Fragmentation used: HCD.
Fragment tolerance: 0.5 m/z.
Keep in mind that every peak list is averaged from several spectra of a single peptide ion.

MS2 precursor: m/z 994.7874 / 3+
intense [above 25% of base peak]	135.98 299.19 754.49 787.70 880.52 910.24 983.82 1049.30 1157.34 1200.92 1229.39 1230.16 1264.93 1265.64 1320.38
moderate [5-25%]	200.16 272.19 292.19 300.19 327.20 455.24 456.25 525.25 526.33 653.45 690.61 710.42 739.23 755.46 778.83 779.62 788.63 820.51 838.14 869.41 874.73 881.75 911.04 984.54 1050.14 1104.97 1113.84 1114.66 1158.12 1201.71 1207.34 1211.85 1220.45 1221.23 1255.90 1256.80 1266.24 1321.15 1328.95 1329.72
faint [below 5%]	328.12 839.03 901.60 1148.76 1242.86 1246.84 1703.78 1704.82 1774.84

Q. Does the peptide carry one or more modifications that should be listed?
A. No, none to report.

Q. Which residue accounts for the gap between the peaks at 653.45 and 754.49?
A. The distance between the peaks is 101.04, which fits the residue mass of threonine (T), 101.05.

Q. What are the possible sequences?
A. YYQAGSSEMFGSTPPPQREDTPFHPR (prob. 0.99)

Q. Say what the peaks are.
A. y22++ = 1229.39; y23++ = 1264.93; y13++ = 787.70; y10-NH3 = 1265.64; y16++ = 910.24; Imm-Y = 135.98; y6 = 754.49; a2 = 299.19; y18++ = 1049.30; y17++ = 983.82; y20++ = 1157.34; y21++ = 1200.92; y24++ = 1328.95; y19++ = 1113.84; y12++ or b7-H2O = 739.23; y6 iso1 = 755.46; b2 = 327.20; b3 = 455.24; y14++ = 838.14; y2 = 272.19; y22-H2O++ or y22-NH3++ = 1220.45; b5++ = 292.19; y23-H2O++ = 1255.90; y5 = 653.45; y11++ = 690.61; b3 iso1 = 456.25

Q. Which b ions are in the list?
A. b2, b3 and b5.

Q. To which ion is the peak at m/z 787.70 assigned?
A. It is y13++ at m/z 787.70: the last 13 residues (PPPQREDTPFHPR), charge 2+.

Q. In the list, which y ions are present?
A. y2, y5, y6, y11, y13, y14, y16, y17, y18, y19, y20, y21, y22, y23 and y24.